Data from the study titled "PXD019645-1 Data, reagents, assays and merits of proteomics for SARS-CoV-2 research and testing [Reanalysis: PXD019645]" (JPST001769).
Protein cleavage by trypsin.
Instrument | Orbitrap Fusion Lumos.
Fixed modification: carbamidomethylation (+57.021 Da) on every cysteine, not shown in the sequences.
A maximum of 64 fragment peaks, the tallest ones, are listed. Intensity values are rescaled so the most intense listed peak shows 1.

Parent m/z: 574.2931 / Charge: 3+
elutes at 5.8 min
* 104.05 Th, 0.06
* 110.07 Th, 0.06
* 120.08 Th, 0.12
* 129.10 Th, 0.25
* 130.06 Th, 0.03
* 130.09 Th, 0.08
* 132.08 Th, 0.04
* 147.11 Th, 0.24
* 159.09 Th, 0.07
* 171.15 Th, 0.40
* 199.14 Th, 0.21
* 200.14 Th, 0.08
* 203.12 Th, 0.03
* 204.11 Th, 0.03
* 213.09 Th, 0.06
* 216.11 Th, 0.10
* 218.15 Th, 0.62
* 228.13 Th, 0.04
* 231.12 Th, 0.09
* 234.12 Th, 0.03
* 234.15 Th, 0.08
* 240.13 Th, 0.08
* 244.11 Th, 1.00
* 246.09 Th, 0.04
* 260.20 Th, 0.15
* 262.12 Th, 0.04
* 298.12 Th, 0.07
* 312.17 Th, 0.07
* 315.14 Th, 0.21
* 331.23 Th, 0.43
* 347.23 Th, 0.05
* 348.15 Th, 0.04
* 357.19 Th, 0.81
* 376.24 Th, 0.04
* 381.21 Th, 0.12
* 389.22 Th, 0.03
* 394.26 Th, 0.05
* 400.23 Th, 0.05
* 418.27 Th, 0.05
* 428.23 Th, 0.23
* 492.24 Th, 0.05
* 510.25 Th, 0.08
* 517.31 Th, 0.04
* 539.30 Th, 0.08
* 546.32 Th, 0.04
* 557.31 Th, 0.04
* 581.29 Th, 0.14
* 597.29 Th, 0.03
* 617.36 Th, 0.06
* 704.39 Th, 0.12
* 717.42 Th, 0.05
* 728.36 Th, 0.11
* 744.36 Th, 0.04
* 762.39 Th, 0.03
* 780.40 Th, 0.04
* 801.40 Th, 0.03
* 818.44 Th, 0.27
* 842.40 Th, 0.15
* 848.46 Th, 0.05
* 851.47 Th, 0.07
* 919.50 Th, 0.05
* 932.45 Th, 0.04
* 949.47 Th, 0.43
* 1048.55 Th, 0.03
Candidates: {"KKHPDSSVNFAEFSK": "99%"}
Modified residues: none
Elemental formula: C77H117N21O24
Theoretical neutral mass: 1719.8580 Da
Explained intensity: 21%
Measured neutral mass: 1719.857 Da
Order taken from the database: P4-S7
Fragment assignments: b2^2 = 129.10, y1 = 147.11, y7 = 842.40, y5 = 581.29, imm F = 120.08, y3 = 381.21, y6 = 728.36, y4 = 510.25, y1-NH3 = 130.09, y2 = 234.15, imm H = 110.07, b3 = 394.26, y4-H2O = 492.24, b13^2 = 744.36, b3-H2O = 376.24, b7 = 780.40, int FAE = 348.15, b7-H2O = 762.39